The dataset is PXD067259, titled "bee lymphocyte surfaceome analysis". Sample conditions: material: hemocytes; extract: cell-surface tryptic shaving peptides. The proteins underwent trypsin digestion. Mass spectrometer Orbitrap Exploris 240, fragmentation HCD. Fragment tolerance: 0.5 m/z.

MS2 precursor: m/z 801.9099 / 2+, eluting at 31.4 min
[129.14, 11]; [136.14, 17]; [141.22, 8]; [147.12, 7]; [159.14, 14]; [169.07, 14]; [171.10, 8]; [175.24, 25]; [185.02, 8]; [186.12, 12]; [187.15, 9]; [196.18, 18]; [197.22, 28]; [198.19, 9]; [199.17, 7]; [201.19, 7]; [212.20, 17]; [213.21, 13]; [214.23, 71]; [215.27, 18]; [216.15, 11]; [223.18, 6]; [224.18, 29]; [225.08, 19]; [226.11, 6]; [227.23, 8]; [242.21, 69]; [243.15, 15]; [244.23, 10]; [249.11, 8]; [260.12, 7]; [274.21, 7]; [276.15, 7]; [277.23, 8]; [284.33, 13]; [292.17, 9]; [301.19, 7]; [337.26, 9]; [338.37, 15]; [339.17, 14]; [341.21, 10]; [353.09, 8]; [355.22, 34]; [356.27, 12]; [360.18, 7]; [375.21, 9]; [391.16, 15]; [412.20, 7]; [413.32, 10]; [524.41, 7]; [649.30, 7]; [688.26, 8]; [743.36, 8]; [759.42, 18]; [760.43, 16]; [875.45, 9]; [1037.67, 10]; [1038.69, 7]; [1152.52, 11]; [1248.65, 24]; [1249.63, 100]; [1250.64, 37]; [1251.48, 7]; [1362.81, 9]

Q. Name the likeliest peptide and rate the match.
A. {"QLIPNYDNEEIVR": 0.99}

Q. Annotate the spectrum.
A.
* 214.23 = a2
* 242.21 = b2
* 355.22 = b3
* 224.18 = b2-H2O
* 175.24 = y1
* 1248.65 = y10
* 759.42 = y6
* 136.14 = imm. Y
* 338.37 = b3-NH3
* 1037.67 = y8
* 337.26 = b3-H2O
* 274.21 = y2
* 1038.69 = y8 isotope

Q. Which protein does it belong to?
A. Basement membrane-specific heparan sulfate proteoglycan core protein isoform X32 (LOC409722, A0A7M7MMJ1), residues 1307 to 1319.

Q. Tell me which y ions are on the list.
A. y1, y2, y6, y8 and y10.